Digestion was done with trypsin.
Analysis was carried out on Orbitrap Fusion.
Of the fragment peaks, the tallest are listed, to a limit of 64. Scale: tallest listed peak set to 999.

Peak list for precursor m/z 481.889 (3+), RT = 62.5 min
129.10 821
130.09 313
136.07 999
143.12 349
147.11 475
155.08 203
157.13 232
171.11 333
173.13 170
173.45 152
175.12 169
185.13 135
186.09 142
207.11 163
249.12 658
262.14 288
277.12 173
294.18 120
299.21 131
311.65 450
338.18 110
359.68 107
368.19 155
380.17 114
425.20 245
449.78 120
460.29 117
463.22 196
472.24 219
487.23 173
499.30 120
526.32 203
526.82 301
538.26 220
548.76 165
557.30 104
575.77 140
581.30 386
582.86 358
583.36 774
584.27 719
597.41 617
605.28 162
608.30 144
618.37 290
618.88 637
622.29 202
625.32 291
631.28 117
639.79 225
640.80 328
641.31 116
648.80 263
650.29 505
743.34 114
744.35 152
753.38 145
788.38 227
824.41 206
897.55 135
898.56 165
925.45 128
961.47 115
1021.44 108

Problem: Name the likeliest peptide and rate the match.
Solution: FEAGNHYSIYDK, near certain, 99%

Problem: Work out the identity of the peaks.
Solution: 136.07 imm Y; 129.10 y1-H2O; 584.27 y10²⁺; 249.12 a2; 147.11 y1; 130.09 y1-NH3; 625.32 y5; 262.14 y2; 648.80 y11²⁺; 425.20 y3; 788.38 y6; 639.79 y11-H2O²⁺; 463.22 y7²⁺; 277.12 b2; 548.76 y9²⁺; 575.77 y10-NH3²⁺; 925.45 y7; 380.17 int(AGNH)

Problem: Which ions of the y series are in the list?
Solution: y1, y2, y3, y5, y6, y7, y9, y10 and y11.

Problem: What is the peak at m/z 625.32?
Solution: m/z 625.32 corresponds to y5, i.e. the last 5 residues (SIYDK), charge 1+.

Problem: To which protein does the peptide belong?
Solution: 1,4-alpha-glucan branching enzyme GlgB (glgB, A0AA41K7Y4, Enterocloster citroniae), residues 116 to 127.

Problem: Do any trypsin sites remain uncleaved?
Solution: No site was missed.